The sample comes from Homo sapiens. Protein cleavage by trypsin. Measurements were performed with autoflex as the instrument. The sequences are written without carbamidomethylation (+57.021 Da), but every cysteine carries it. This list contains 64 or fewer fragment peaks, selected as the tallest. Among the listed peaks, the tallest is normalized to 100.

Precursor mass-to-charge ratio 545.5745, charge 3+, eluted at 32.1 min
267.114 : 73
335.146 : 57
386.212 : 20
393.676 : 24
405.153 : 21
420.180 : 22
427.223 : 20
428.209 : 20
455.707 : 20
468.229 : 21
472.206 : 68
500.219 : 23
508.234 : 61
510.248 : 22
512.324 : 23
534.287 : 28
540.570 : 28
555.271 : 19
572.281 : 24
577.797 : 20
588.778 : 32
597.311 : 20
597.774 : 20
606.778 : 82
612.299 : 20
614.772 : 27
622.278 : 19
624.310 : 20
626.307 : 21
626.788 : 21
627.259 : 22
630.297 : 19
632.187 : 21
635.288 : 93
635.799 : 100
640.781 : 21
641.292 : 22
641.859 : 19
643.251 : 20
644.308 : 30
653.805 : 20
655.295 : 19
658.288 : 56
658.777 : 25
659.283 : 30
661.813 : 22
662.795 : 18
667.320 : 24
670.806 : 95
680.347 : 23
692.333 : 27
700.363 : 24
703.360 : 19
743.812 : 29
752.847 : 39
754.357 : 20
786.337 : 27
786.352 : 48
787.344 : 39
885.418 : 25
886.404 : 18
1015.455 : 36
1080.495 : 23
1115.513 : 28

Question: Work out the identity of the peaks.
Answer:
267.114,a2
335.146,y2
393.676,y5++
405.153,b4-H2O
472.206,y3
555.271,int. PTEVQ
597.774,y9-H2O++
606.778,y9++
626.788,y10-NH3++
635.288,y10++
658.288,y4
661.813,y11-H2O++
670.806,y11++
786.352,y5
885.418,y6
1115.513,y8

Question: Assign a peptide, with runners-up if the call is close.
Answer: MYAGPTEVQWHCR (high, 99%)